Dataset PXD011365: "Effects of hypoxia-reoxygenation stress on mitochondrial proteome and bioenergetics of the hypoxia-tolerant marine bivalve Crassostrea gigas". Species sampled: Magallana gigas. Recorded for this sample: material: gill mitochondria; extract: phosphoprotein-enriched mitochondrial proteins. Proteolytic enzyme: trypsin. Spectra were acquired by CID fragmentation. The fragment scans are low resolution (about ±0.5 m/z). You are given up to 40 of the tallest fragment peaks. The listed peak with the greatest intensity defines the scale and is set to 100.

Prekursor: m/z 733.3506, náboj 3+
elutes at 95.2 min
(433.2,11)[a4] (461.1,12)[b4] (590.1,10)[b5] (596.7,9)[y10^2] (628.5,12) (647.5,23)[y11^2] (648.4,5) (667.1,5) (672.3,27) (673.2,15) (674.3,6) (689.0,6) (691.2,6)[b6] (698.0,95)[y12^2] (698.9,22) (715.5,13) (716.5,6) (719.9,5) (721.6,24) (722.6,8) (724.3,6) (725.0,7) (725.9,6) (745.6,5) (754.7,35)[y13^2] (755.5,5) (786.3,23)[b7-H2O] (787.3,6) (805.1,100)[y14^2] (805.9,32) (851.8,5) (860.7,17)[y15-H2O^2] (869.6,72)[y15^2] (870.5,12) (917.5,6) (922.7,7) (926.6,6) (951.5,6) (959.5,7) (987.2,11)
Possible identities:
1. (-17.03)-QADYETITTFDEPHVHAIK | high, 90%
PTMs: cyclisation to pyroglutamate on the N-terminus
Theoretical neutral mass: 2197.0328 Da
Share of listed intensity explained: 59%
Backbone bonds with an ion: 6 of 18
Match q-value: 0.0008
Source protein: Guanine nucleotide-binding protein subunit alpha (CGI_10011708, K1QAV0)
Residues whose order the peaks leave open: Q1-Y4, F10-K19